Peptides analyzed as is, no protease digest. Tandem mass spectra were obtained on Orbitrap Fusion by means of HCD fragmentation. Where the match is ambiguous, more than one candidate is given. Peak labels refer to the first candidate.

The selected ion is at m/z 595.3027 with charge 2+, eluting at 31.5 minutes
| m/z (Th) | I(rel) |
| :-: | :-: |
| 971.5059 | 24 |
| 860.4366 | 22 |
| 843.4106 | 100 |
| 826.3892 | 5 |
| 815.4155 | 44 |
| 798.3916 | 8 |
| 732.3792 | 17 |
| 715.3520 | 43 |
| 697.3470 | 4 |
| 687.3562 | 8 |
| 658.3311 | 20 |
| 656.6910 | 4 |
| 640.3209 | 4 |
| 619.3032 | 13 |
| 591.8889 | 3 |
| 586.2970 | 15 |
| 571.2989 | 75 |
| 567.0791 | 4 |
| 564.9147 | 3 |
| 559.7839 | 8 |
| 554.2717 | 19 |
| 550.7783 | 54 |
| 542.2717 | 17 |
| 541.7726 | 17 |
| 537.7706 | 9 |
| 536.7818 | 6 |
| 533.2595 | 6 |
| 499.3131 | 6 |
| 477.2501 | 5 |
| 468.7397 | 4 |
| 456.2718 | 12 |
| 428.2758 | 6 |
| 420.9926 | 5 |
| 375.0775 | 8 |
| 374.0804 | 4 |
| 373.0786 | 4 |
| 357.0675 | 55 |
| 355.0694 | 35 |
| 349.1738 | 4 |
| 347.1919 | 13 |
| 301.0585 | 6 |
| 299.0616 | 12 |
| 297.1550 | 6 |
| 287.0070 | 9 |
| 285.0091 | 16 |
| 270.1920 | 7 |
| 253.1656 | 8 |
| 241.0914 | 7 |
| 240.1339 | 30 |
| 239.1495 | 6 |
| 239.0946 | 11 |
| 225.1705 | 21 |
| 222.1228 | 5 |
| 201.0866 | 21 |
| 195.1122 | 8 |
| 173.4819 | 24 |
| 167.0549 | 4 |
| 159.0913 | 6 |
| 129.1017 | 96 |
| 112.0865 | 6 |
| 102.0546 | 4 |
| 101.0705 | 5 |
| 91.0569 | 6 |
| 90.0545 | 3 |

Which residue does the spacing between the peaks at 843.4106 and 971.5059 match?
Delta = 128.0953; match: lysine (K) (residue mass 128.0950).

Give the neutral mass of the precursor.
Neutral mass = 2 × (m/z − 1.00728) = 1188.591 Da.

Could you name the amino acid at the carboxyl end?
A, alanine.

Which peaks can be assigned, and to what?
y1 +A 90.0545, y3 +KE 347.1919, y6 +SGQ 619.3032, b2 +RL 270.1920, b3 +W 456.2718, b4 +D 571.2989, b5 +S 658.3311, b6 +G 715.3520, b7 +Q 843.4106, b8 +K 971.5059, b9^2 +E 550.7783, y2-18 201.0866, b2-17 253.1656, b4-17 554.2717, b5-18 640.3209, b6-18 697.3470, b6-18^2 349.1738, b7-17 826.3892, b8-18^2 477.2501, b9-18^2 541.7726, a3 428.2758, a6 687.3562, a7 815.4155, parent-18^2 586.2970, imm(Q) 101.0705, imm(E) 102.0546, imm(R-17) 112.0865, imm(W) 159.0913, b9-18^2 isotope 542.2717

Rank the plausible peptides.
RLWDSGQKEA
Est. probability: 0.99

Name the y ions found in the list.
y1, y3 and y6.

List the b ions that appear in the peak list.
b2, b3, b4, b5, b6, b7, b8 and b9.

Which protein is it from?
Nucleus accumbens-associated protein 1 (NACC1, Q96RE7), residues 184 to 193.

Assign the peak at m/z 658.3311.
Assignment for m/z 658.3311: b5, i.e. the first 5 residues (RLWDS), charge 1+.